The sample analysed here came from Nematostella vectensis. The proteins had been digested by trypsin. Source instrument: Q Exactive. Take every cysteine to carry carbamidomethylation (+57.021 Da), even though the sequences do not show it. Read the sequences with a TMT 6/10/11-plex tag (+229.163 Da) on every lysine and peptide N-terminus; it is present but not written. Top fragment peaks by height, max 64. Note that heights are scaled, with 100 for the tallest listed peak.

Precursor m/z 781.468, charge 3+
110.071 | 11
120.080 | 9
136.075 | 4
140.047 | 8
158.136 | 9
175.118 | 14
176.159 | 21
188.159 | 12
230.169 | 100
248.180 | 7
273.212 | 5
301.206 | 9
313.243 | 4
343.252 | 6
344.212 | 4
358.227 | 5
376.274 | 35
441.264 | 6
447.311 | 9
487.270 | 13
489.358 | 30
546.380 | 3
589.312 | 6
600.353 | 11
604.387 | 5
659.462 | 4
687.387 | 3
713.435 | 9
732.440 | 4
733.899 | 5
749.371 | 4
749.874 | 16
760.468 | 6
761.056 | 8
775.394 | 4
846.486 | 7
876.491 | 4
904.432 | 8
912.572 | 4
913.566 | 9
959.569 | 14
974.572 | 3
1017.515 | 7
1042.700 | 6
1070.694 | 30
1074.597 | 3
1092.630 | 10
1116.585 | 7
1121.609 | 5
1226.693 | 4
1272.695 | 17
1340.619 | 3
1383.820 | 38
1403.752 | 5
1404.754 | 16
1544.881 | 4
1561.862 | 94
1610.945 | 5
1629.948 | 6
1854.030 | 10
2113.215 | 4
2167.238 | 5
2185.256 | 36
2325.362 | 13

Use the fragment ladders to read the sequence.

The precursor at m/z 781.468 with charge 3+ has a neutral mass of 2341.382 Da.

Take water plus a proton (19.018) as the start and read the y series from the C-terminus:
y1 376.274: +357.256 = K(+229.16)
y2 489.358: +113.084 = L/I
y3 604.387: +115.029 = D
y4 732.440: +128.053 = Q
y5 846.486: +114.046 = N
y6 959.569: +113.083 = L/I
y7 1074.597: +115.028 = D
y9 1272.695: +198.098 = a gap that fits P + T (order open)
y10 1629.948: +357.253 = K(+229.16)
From the end of the y ladder to the whole peptide (MH+): 712.44 = a gap of unknown composition

b ladder (N-terminus first), start = proton (1.007):
b1 301.206: +300.199 = A with the terminal +229.16
b2 358.227: +57.021 = G
b3 487.270: +129.043 = tentatively E
b4 600.353: +113.083 = L/I
b5 713.435: +113.082 = L/I
b6 1070.694: +357.259 = K(+229.16)
b(n) 1383.820: +313.126 = a gap of unknown composition
b(n) 1610.945: +227.125 = a gap that fits A + R, or L/I + N, or Q + V (order open)
b(n) 1854.030: +243.085 = a gap that fits D + Q, or E + N, or G + W (order open)
End of the b ladder to MH+ - H2O: 470.35 = a gap that fits K(+229.16) + L/I (order open)

Partial sequence: AG{129.043}LLK{198.098}DLNQDLK. Read L as L or I.

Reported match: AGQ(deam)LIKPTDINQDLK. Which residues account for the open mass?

129.043 = Q(deam) (calculated 129.043)
198.098 = PT (calculated 198.100)
The peptide's calculated mass is 2341.383 Da.

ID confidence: firm, 99%
Peak annotations: 230.169 [intact tag] | 1383.820 [b(9)] | 376.274 [y(1)] | 1070.694 [b(6)] | 489.358 [y(2)] | 1272.695 [y(9)] | 959.569 [y(6)] | 487.270 [b(3)] | 600.353 [b(4)] | 1854.030 [b(13)] | 713.435 [b(5)] | 301.206 [b(1)] | 846.486 [y(5)] | 1629.948 [y(10)] | 1042.700 [a(6)] | 273.212 [a(1)] | 604.387 [y(3)] | 358.227 [b(2)] | 1610.945 [b(11)] | 732.440 [y(4)] | 1074.597 [y(7)]